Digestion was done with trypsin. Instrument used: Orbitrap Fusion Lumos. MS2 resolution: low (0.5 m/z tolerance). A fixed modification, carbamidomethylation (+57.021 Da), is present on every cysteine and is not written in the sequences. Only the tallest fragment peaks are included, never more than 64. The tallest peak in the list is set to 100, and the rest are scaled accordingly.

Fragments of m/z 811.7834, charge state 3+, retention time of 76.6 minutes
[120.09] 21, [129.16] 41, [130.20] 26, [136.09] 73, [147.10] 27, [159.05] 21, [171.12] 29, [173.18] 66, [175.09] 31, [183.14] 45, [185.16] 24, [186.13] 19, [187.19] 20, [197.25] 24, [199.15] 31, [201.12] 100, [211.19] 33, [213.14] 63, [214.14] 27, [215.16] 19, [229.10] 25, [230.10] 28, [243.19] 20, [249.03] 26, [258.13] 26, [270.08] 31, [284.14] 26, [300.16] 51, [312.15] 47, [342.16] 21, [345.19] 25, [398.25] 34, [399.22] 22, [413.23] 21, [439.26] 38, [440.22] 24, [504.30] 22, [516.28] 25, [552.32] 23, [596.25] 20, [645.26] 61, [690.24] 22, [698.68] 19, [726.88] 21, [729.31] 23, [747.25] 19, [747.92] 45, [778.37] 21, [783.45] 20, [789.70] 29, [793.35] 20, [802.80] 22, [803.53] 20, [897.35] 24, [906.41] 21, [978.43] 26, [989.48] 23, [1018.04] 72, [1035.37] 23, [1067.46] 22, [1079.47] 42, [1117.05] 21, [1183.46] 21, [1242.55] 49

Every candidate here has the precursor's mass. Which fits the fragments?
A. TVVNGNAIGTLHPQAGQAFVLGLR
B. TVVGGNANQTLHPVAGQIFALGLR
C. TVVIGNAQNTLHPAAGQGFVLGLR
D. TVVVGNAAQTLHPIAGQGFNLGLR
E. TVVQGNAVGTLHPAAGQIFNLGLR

Answer: D
Matched b and y fragment ions: 9 for A, 11 for B, 12 for C, 18 for D and 9 for E.

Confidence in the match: very strong
What each peak is: 120.09 -> F immonium; 173.18 -> a2 or y3(2+); 175.09 -> y1; 183.14 -> b2-H2O; 201.12 -> b2; 270.08 -> y2-H2O; 300.16 -> b3; 345.19 -> y3; 552.32 -> b6-H2O; 596.25 -> b12(2+); 645.26 -> b13(2+); 690.24 -> y13(2+); 747.25 -> y14(2+); 778.37 -> y23(3+); 897.35 -> y17(2+); 989.48 -> y19(2+); 1018.04 -> y20(2+); 1067.46 -> y21(2+); 1117.05 -> y22(2+); 1242.55 -> y12